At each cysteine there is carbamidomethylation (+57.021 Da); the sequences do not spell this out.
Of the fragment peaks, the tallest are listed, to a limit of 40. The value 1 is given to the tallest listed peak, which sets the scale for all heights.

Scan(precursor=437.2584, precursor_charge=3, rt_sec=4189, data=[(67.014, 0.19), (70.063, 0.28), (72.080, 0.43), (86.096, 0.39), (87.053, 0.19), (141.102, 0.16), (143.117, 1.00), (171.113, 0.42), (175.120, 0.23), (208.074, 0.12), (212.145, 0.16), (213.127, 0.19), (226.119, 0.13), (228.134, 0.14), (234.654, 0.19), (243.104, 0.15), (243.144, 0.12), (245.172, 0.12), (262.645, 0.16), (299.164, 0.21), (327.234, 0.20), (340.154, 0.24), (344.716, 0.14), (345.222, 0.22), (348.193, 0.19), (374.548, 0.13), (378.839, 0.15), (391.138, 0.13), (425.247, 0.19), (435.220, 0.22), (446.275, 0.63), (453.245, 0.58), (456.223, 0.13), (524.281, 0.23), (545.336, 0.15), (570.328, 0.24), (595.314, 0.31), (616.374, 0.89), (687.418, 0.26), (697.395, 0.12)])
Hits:
1. GIPAGNIAAVTGLR: 0.99
PTMs: none
Bond coverage: 7 of 13
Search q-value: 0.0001
Protein: Elongation factor 2 (tef2, I3R1H0)
Residues: 351-364
Order taken from the database: G1-I2, P3-I7, G12-L13
Peak identities: P immonium = 70.063; V immonium = 72.080; L/I immonium = 86.096; a2 = 143.117; b2 = 171.113; y1 = 175.120; int PAG = 226.119; int NI = 228.134; y3 = 345.222; y4 = 446.275; int PAGNI = 453.245; int PAGNIA = 524.281; y5 = 545.336; y12²⁺ = 570.328; y6 = 616.374; y7 = 687.418

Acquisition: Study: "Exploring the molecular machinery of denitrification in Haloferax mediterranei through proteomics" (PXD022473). Taxonomy: Haloferax mediterranei ATCC 33500. Experimental condition: strain: R-4 (ATCC 33500); material: membrane fraction (detergent micelles); genotype: wild type; treatment: anaerobic with 50 mM nitrate (denitrifying); time: 6 days anaerobic incubation; medium: 20% salt water with 0.5% yeast extract; extract: Triton X-100 solubilised membrane proteins; method: reversed-phase peptide LC, positive ESI QTOF, Auto MS/MS. The protein sample was treated with trypsin for digestion. The method of fragmentation was CID.